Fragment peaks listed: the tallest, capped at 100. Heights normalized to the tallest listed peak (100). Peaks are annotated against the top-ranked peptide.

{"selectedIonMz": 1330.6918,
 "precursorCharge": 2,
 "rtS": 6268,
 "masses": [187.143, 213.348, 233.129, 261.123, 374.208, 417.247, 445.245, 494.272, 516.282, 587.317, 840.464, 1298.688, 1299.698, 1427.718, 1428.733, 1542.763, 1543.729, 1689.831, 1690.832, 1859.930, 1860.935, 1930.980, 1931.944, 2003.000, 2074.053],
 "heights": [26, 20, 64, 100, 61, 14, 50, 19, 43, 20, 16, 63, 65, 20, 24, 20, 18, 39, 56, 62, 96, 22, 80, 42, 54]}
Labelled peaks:
y4	494.272
y11	1298.688
y12	1427.718
y13	1542.763
y14	1689.831
y16	1859.930
y17	1930.980
b9-H2O	840.464
a2	187.143
IPY internal	374.208
PYLA internal	445.245
PYLAA internal	516.282
PYLAAA internal	587.317
y11 M+1	1299.698
y12 M+1	1428.733
y14 M+1	1690.832
y16 M+1	1860.935
Peptide matches:
* TIPYLAAAGLFDEPTHEQLVTAFR - highly likely
Mods: none
Elemental formula: C123H186N30O36
Error: +1.7 ppm
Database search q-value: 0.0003
From protein: Glutamate--tRNA ligase (gltX, A0A4Y4B246)
Location: 354-377
Stretches of unproven order: T1-A7, G9-L10, P14-V20, T21-R24

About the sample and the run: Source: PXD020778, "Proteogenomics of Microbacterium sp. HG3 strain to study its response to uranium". Source species: Microbacterium sp. Sample conditions: strain: HG3. Protease: trypsin. Source instrument: Q Exactive HF.